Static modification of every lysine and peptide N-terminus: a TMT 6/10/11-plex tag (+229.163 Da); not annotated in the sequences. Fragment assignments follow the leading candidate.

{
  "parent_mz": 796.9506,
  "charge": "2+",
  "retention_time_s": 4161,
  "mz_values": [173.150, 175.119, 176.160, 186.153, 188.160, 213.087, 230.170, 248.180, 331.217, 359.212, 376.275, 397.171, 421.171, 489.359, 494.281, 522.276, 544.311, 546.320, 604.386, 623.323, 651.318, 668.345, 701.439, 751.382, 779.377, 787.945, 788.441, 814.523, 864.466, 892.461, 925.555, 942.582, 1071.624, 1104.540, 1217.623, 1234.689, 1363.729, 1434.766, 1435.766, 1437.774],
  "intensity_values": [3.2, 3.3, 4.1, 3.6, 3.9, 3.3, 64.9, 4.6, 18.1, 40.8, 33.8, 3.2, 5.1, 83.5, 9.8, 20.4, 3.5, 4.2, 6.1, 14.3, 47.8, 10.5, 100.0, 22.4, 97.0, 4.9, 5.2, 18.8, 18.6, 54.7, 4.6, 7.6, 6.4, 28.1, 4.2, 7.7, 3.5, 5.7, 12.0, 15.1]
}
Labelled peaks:
internal PD	213.087
tag ion	230.170
a1	331.217
b1	359.212
y1	376.275
internal YEQ	421.171
y2	489.359
a2	494.281
b2	522.276
y3	604.386
a3	623.323
b3	651.318
y4	701.439
a4	751.382
b4	779.377
parent-18^2	787.945
parent-17^2	788.441
y5	814.523
a5	864.466
b5	892.461
y6-17	925.555
y6	942.582
y7	1071.624
b7	1104.540
b8	1217.623
y8	1234.689
Proposed peptide: EYEQLPDLK
Estimated probability: 99%
PTMs: only the fixed ones | Elemental formula: C67[13C]8H119N13[15N]2O22 | Calculated mass: 1591.8863 Da | Precursor error: +0.2 ppm | Intensity explained: 90% | Backbone bonds with an ion: 8 of 8 | Neutral mass: 1591.887 Da | Order taken from the database: none

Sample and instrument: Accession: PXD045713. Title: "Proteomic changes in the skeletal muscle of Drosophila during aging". Source species: Drosophila melanogaster. Sample conditions: run type: fraction series; strain: w1118; material: thorax (skeletal muscle), male; mixed conditions: age 1 week and 8 weeks; fraction: 7. Proteolysis was carried out with trypsin. Mass spectrometer Orbitrap Fusion, fragmentation HCD.